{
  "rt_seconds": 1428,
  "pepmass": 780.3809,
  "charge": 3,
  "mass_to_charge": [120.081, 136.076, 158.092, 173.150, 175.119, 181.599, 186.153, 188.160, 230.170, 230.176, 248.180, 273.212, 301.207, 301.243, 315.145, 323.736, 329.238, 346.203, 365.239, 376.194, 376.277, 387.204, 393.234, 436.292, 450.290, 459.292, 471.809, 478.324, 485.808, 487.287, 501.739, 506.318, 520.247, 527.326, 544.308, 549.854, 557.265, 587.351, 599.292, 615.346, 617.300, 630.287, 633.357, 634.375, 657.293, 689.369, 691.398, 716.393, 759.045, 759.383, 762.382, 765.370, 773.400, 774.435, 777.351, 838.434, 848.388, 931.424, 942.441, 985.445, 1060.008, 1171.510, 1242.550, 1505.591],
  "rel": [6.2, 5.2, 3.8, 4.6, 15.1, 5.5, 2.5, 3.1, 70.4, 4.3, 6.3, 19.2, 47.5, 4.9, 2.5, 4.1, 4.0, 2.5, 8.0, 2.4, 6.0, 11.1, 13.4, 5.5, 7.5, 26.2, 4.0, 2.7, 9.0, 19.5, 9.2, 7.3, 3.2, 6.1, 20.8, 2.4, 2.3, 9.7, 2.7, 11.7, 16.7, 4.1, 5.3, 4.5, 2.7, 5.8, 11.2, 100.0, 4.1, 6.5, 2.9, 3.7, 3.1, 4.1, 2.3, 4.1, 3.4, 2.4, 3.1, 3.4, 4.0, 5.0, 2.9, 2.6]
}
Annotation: 175.119 (y1 +R), 376.194 (y4 +GGS), 520.247 (y6 +GS), 617.300 (y7 +P), 773.400 (y8 +R), 387.204 (y8^2+), 501.739 (y11^2+ +GGD), 630.287 (y14^2+ +AGE), 393.234 (b1 +(+229.16)-Y), 506.318 (b2 +L), 634.375 (b3 +Q), 691.398 (b4 +G), 838.434 (b5 +M(+15.99)), 158.092 (y1-NH3), 599.292 (y7-H2O), 985.445 (y11-NH3), 1171.510 (y13-NH3), 1242.550 (y14-NH3), 774.435 (b5-CH4SO), 365.239 (a1), 478.324 (a2), 759.045 (prec-CH4SO^3+), 136.076 (immonium Y), 230.170 (cleaved tag), 759.383 (prec-CH4SO^3+ isotope)
Sequences that fit: {"(+229.16)-YLQGM(+15.99)LEAGEGGDRPGSGGSR": 0.99}
Chemical formula: C93[13C]4H156N29[15N]O35S; Mass error: +1.5 ppm; Cleavages seen: 12 of 20; Precursor neutral mass: 2338.121 Da

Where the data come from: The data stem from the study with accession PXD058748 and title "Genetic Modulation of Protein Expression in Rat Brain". Species of origin: Rattus norvegicus. Recorded for this sample: material: whole brain. Digestion was done with trypsin. The peptide ions were fragmented by HCD; the mass spectrometer was Orbitrap Fusion.